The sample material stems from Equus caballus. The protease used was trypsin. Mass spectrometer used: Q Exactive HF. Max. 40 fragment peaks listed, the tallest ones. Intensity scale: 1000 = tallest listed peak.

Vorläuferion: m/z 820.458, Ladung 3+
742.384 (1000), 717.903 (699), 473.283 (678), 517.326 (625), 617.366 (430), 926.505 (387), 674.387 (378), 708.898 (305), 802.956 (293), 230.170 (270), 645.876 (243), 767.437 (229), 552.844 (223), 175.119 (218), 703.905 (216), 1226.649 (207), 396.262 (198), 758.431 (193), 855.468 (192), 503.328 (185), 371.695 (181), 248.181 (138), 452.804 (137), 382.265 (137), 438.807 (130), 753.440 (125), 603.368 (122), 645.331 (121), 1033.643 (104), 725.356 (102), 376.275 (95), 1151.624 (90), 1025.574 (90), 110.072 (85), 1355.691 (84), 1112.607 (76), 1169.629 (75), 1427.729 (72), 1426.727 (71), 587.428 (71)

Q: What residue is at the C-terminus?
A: R, that is, arginine.

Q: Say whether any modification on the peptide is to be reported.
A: Yes, it is modified: a TMT 6/10/11-plex tag on the N-terminus and a TMT 6/10/11-plex tag on K1.

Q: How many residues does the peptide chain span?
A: Length: 20 residues.

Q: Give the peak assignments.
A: y1 (175.119), intact tag (230.170), y7^2+ (371.695), b3^2+ (396.262), b4^2+ (452.804), y4 (473.283), b5^2+ (517.326), b6^2+ (552.844), b1 (587.428), b7^2+ (617.366), y6 (645.331), b8^2+ (645.876), b9^2+ (674.387), b10-H2O^2+ (708.898), b10^2+ (717.903), y7-NH3 (725.356), y7 (742.384), b11-H2O^2+ (758.431), b11^2+ (767.437), b12^2+ (802.956), y8 (855.468), y9 (926.505), y10 (1025.574), b5 (1033.643), y11 (1112.607), y12-H2O (1151.624), y12 (1169.629), y13 (1226.649), y14 (1355.691), y15 (1426.727), y15 isotope (1427.729)

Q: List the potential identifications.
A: [+229.1629]-K[+229.1629]GFLEAEGGSVALPGDGQLR
Certainty: almost certain
Next best: nothing close

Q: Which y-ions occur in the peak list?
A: y1, y4, y6, y7, y8, y9, y10, y11, y12, y13, y14 and y15.

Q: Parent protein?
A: Immunoglobulin-like and fibronectin type III domain-containing protein 1 (A0A3Q2HDI2), residues 491 to 510; number of other genes with the same peptide: 1.

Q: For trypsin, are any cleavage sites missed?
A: The number of missed sites is 1: after K1.